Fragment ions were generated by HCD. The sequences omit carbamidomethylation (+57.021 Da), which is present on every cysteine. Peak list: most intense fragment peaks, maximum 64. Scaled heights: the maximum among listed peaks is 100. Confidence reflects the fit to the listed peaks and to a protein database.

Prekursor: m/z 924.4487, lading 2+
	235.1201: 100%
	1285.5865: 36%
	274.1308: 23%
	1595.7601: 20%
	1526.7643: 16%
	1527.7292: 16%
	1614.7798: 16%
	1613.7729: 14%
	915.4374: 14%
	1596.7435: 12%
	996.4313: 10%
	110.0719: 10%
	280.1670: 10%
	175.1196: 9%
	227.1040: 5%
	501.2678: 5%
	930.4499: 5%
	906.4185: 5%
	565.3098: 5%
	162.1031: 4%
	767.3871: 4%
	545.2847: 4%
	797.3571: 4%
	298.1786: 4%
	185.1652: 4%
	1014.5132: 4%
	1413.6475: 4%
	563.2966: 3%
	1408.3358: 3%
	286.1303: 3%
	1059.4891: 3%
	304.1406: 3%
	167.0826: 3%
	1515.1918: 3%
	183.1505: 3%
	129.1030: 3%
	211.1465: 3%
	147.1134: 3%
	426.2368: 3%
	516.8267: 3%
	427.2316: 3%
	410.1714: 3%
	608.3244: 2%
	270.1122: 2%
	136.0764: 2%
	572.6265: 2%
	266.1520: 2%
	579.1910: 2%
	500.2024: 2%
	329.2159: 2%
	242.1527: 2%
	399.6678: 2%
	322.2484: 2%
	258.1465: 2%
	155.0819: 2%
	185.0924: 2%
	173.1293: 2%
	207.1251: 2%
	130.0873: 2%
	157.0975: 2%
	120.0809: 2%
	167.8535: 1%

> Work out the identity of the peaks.
175.1196 -> y(1) +R; 565.3098 -> y(4) +YVQ; 767.3871 -> y(6) +MA; 930.4499 -> y(7) +Y; 1059.4891 -> y(8) +E; 1285.5865 -> y(10) +PE; 1413.6475 -> y(11) +Q; 1613.7729 -> y(13) +SL; 235.1201 -> b(2) +HP; 563.2966 -> b(5) +SLQ; 1595.7601 -> y(13)-H2O; 1596.7435 -> y(13)-NH3; 304.1406 -> b(3)-H2O; 545.2847 -> b(5)-H2O; 207.1251 -> a(2); 915.4374 -> prec-H2O++; 157.0975 -> int(PS-CO); 167.0826 -> int(PS-H2O); 185.0924 -> int(PS); 227.1040 -> int(PE); 280.1670 -> int(PSL-H2O); 298.1786 -> int(PSL); 426.2368 -> int(PSLQ); 110.0719 -> Imm-H; 136.0764 -> Imm-Y; 1614.7798 -> y(13) isotope

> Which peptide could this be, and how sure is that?
1) HPSLQPEEYMAYVQR (0.90)

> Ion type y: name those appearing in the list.
y1, y4, y6, y7, y8, y10, y11 and y13.